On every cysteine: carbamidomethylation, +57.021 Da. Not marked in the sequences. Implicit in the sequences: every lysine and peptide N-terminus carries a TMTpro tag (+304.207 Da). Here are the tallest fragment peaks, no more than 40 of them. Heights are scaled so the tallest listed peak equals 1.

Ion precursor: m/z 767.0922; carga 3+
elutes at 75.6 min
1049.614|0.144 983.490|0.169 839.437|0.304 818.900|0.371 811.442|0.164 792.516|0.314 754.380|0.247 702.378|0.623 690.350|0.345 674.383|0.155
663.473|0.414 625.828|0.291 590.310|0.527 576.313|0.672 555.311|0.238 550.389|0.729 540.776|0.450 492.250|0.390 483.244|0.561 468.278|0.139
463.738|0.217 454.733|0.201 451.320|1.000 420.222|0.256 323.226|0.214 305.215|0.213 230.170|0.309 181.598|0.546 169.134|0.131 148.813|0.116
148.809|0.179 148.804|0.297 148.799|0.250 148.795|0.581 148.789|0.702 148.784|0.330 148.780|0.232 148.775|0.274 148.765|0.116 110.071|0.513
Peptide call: YSFHSGPVAEQEIVK [confident, 99%]
Mods: only the fixed ones | Molecular formula: C93[13C]14H165N21[15N]4O30 | Explained intensity: 64% | Cleavages seen: 14 of 14 | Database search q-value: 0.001 | Protein: Indolethylamine N-methyltransferase (Inmt, P40936) | Organism: Mus musculus | Observed mass: 2298.255 Da | Peptide ends: one end was not made by the enzyme | Order taken from the database: none
Annotation: 451.320 y1 | 550.389 y2 | 702.378 b3 | 483.244 b6-H2O^2+ | 590.310 b8^2+ | 110.071 Imm-H | 540.776 b7^2+ | 663.473 y3 | 492.250 b6^2+ | 818.900 b12^2+ | 690.350 b10^2+ | 792.516 y4 | 839.437 b4 | 625.828 b9^2+ | 420.222 b4^2+ | 754.380 b11^2+ | 555.311 b2 | 463.738 b5^2+ | 305.215 intact tag | 454.733 b5-H2O^2+ | 983.490 b6 | 811.442 a4 | 674.383 a3 | 1049.614 y6 | 468.278 b1

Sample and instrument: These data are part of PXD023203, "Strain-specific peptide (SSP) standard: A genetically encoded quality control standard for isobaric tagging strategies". The sample analysed here came from Mus musculus. Mouse liver proteins digested with trypsin, peptides labelled with TMTpro 16-plex, pooled 1:1 across channels, C18 SPE; Orbitrap Eclipse LC-MS with hrMS2, SPS-MS3 or RTS-MS3 acquisition, with or without FAIMS. Conditions of this sample: material: liver; mixed channels: liver from 8 mouse strains (129S1/SvImJ, A/J, C57BL/6J, CAST/EiJ, NOD/ShiLtJ, NZO/HlLtJ, PWK/PhJ, WSB/EiJ). enzyme=trypsin. Peptides were fragmented with HCD and the spectra were recorded on Orbitrap Eclipse.